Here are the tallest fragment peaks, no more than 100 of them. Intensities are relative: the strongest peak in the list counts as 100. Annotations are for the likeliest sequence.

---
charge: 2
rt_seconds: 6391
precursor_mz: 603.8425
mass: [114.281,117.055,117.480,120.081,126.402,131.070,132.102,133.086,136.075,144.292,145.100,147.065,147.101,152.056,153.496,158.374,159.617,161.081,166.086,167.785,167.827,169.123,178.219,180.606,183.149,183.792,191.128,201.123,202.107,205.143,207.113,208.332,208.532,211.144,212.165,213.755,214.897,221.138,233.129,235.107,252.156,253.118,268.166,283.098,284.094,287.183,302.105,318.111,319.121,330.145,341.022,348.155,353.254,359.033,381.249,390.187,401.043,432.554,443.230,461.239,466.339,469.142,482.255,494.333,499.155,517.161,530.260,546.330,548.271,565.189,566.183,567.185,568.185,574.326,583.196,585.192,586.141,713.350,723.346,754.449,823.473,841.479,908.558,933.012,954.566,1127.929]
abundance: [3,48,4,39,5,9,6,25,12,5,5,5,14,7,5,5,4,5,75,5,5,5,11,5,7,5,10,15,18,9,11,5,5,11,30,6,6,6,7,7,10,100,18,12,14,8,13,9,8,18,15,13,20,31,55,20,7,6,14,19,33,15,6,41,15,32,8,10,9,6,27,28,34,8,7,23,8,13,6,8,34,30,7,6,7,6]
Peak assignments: imm. F at 120.081 | imm. Y at 136.075 | y1 at 166.086 | a2 at 183.149 | b2 at 211.144 | y2-H2O at 235.107 | y2 at 253.118 | int PIG at 268.166 | int PYS-H2O at 330.145 | int PYS at 348.155 | a4 at 353.254 | b4 at 381.249 | int IPYS at 461.239 | a5 at 466.339 | b5 at 494.333 | int PYSIS at 548.271 | y6 at 713.350 | b7 at 754.449 | b8-H2O at 823.473 | b8 at 841.479 | b9 at 954.566
Hits:
- LPIGIPYSISF (confident, 99%)
PTMs: none
Formula: C60H91N11O15
Theoretical neutral mass: 1205.6696 Da
Intensity explained: 43%
Bond coverage: 7 of 10
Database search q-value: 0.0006
Protein match: Sphingolipid delta(4)-desaturase DES1 (DEGS1, O15121)
Taxon: Homo sapiens
Order not shown by the fragments: L1-P2, I3-G4, P6-Y7

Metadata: The sample is from Homo sapiens. Recorded for this sample: extract: HLA-I bound peptides (immunoprecipitation). The peptides went into the measurement without being digested by a protease. Which instrument and fragmentation? Orbitrap Fusion Lumos and HCD.